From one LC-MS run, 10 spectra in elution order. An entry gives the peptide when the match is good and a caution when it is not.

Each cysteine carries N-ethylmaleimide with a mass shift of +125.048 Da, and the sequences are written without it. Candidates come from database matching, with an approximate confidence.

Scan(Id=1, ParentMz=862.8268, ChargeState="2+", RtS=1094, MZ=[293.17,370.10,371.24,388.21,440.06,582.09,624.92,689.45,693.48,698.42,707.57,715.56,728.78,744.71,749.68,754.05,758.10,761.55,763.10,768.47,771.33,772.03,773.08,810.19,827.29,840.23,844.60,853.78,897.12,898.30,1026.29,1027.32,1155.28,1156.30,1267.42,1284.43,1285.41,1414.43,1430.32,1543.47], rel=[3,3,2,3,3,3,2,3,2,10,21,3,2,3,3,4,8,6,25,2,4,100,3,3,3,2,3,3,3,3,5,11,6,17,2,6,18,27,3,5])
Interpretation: SDIHEGEEEEEEEY as its M+1 isotope, 99%
Mods: none
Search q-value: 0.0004
Fragment ions:
* 440.06 = y3
* 827.29 = y6
* 582.09 = b5
* 768.47 = b7
* 897.12 = b8
* 1026.29 = b9
* 1155.28 = b10
* 1284.43 = b11
* 707.57 = b12++
* 772.03 = b13++
* 698.42 = y5 or b12-H2O++

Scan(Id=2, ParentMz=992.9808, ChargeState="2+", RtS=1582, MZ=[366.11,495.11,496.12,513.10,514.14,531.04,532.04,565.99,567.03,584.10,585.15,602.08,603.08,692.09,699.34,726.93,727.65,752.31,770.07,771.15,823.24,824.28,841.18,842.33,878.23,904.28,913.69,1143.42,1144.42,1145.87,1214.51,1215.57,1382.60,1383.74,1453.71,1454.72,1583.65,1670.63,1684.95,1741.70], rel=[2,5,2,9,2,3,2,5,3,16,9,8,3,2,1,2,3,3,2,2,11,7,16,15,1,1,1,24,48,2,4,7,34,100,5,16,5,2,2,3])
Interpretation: SAAATEAPAAPAAETTEEAPK as its M+1 isotope, 90%
Mods: none
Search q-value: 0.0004
Fragment ions:
* 904.28 = y8
* 1143.42 = y11
* 1214.51 = y12
* 1382.60 = y14
* 692.09 = y14++
* 1453.71 = y15
* 727.65 = y15++
* 531.04 = b6
* 602.08 = b7
* 770.07 = b9
* 841.18 = b10
* 513.10 = b6-H2O
* 584.10 = b7-H2O
* 752.31 = b9-H2O
* 823.24 = b10-H2O
* 514.14 = b6-H2O isotope
* 603.08 = b7 isotope
* 824.28 = b10-H2O isotope

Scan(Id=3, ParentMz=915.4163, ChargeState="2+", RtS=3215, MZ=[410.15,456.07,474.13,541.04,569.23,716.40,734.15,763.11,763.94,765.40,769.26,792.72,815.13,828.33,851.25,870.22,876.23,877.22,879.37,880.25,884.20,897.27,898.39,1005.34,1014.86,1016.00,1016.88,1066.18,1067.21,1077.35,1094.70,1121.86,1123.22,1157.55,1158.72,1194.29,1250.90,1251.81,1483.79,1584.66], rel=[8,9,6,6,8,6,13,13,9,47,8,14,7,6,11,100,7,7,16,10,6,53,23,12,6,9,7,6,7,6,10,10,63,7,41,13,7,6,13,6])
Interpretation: NMTGSDFAEITTSTPEK as its M+1 isotope, 70%; or something else, 30%
Fragment ions:
* 763.11 = y7
* 1005.34 = y9
* 792.72 = y15++

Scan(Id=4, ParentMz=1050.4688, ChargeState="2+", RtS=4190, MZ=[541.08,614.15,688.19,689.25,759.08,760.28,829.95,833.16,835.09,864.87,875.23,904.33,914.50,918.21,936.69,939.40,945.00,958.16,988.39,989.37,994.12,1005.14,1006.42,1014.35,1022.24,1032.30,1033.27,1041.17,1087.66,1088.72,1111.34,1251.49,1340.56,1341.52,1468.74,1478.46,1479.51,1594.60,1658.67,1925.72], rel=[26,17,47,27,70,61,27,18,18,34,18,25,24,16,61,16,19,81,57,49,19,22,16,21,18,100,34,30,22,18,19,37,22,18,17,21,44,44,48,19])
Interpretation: LASYADCYVNDAFGTAHR as its M+1 isotope, 80%; or LASYADCYVN(deam)DAFGTAHR, 20%
Fragment ions for the leading candidate:
* 541.08 = y5
* 688.19 = y6
* 759.08 = y7
* 988.39 = y9
* 1087.66 = y10
* 1478.46 = y12
* 833.16 = y14++
* 914.50 = y15++
* 958.16 = y16++
* 1111.34 = b9
* 1340.56 = b11
* 994.12 = b8-H2O
* 1041.17 = precursor-H2O++
* 689.25 = y6 isotope
* 1088.72 = y10 isotope
* 1341.52 = b11 isotope

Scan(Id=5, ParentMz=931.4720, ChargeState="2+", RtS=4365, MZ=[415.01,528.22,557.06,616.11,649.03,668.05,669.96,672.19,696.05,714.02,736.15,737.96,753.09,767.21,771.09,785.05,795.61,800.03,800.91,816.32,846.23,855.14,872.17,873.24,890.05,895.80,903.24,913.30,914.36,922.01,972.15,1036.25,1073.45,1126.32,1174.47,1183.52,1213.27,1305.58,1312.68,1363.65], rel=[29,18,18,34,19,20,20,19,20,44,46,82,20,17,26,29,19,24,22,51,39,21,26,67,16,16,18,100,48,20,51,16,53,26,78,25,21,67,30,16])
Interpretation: GITDGLMTTVHSTTATQK, 99%
Mods: none
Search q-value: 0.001
Fragment ions:
* 649.03 = y6
* 736.15 = y7
* 873.24 = y8
* 972.15 = y9
* 1073.45 = y10
* 1174.47 = y11
* 1305.58 = y12
* 795.61 = y15++
* 846.23 = y16++
* 903.24 = y17++
* 557.06 = b6
* 890.05 = b9
* 1126.32 = b11
* 1213.27 = b12
* 855.14 = y8-H2O
* 528.22 = y10-H2O++
* 669.96 = b7-H2O
* 771.09 = b8-H2O
* 872.17 = b9-H2O

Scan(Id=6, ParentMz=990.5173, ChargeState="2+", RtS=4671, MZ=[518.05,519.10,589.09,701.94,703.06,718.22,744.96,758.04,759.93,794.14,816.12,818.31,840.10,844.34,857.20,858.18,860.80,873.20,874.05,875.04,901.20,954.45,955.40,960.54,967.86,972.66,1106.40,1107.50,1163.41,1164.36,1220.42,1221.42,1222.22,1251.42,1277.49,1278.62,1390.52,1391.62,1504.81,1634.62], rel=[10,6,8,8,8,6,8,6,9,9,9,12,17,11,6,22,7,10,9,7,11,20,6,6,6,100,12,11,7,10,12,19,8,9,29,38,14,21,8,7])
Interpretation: YQIAIIGGGPAGYTAAEAAGK as its M+1 isotope, 90%
Mods: none
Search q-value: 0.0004
Fragment ions:
* 718.22 = y8
* 1106.40 = y12
* 1163.41 = y13
* 1220.42 = y14
* 1277.49 = y15
* 1390.52 = y16
* 844.34 = y19++
* 589.09 = b5
* 816.12 = b8
* 873.20 = b9
* 1504.81 = b16
* 1107.50 = y12 isotope

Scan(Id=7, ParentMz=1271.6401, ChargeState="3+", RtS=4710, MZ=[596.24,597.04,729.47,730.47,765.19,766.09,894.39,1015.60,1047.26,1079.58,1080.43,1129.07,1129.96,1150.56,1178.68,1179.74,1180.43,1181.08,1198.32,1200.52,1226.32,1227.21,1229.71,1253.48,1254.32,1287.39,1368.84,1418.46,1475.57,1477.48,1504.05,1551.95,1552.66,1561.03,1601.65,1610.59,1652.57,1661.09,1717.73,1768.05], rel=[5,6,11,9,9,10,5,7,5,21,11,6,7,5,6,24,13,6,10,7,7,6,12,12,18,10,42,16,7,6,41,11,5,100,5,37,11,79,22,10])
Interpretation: NYTITVNGNVYDVTVEEN(deam)GAGAAPAARPAAAAAPAQAPK as its M+1 isotope, 70%; or NYTITVNGNVYDVTVEENGAGAAPAARPAAAAAPAQ(deam)APK as its M+1 isotope, 15%; or something else, 15%
Fragment ions for the leading candidate:
* 596.24 = y21+++
* 1015.60 = y23++
* 1129.96 = y25++
* 1180.43 = y26++
* 1229.71 = y27++
* 1287.39 = y28++
* 1368.84 = y29++
* 1418.46 = y30++
* 1475.57 = y31++
* 1504.05 = y32++
* 1561.03 = y33++
* 1610.59 = y34++
* 1661.09 = y35++
* 1717.73 = y36++
* 1768.05 = y37++
* 1226.32 = b24++
* 1551.95 = y33-H2O++

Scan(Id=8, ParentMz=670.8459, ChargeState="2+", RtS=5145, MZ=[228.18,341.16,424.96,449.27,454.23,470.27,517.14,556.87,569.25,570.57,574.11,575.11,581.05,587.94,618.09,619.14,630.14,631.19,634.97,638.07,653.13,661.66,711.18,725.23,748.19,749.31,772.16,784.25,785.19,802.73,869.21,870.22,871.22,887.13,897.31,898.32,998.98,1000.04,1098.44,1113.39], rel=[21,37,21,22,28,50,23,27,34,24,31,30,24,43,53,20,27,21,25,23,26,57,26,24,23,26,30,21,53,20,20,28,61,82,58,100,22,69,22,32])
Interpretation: INLIDTPGHVDF, 50%; or INIIDTPGHVDF, 50%
Fragment ions for the leading candidate:
* 517.14 = y4
* 574.11 = y5
* 772.16 = y7
* 887.13 = y8
* 1000.04 = y9
* 1113.39 = y10
* 228.18 = b2
* 341.16 = b3
* 454.23 = b4
* 569.25 = b5
* 869.21 = y8-H2O
* 749.31 = b7-H2O
* 653.13 = b6-NH3 or y6-H2O
* 661.66 = precursor-H2O++

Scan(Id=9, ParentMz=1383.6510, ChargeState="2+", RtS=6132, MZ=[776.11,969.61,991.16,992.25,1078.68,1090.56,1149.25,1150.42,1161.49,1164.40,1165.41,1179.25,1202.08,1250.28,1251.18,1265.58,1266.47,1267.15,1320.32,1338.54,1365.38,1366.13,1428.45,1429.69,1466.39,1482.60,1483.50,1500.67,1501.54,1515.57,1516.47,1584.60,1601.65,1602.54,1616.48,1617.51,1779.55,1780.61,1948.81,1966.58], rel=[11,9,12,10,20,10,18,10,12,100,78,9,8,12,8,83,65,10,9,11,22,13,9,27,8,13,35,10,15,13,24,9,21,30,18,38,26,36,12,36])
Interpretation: NVFENPVWYTSYTPYQTEVSQGR as its M+1 isotope, 70%; or NVFENPVWYTSYTPYQ(deam)TEVSQGR, 15%; or NVFENPVWYTSYTPYQTEVSQ(deam)GR, 5%
Fragment ions for the leading candidate:
* 776.11 = y7
* 1164.40 = y10
* 1265.58 = y11
* 1428.45 = y12
* 1515.57 = y13
* 1616.48 = y14
* 1779.55 = y15
* 1149.25 = b9
* 1250.28 = b10
* 1500.67 = b12
* 1601.65 = b13
* 1320.32 = b11-NH3
* 1482.60 = b12-H2O
* 1483.50 = b12-NH3
* 1584.60 = b13-NH3
* 1150.42 = b9 isotope
* 1165.41 = y10 isotope
* 1251.18 = b10 isotope
* 1266.47 = y11 isotope

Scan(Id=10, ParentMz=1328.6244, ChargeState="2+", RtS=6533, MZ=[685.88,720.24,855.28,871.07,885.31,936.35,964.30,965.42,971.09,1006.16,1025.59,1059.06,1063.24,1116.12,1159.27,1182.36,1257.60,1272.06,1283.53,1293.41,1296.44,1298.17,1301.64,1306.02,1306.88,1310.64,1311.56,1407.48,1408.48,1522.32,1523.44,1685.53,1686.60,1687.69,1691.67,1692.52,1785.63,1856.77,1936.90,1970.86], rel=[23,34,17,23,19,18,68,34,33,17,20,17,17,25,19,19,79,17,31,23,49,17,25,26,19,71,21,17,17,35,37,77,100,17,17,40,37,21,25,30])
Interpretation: AEVTDVAN(deam)AVYDGTDAVMLSGETAAGK, 70%; or AEVTDVANAVYDGTDAVMLSGETAAGK as its M+1 isotope, 20%; or something else, 10%
Fragment ions for the leading candidate:
* 720.24 = y8
* 964.30 = y10
* 1063.24 = y11
* 1685.53 = y17
* 1970.86 = y20
* 1293.41 = y26++
* 685.88 = b7
* 971.09 = b10
* 1692.52 = b17
* 1936.90 = b19
* 855.28 = b9-NH3
* 1407.48 = y15 or b14
* 1522.32 = y16 or b15
* 965.42 = y10 isotope
* 1686.60 = y17 isotope

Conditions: Proteolysis: trypsin. The mass spectrometer used was Orbitrap Fusion Lumos, with CID as the fragmentation method. MS2 resolution: low (0.5 m/z tolerance).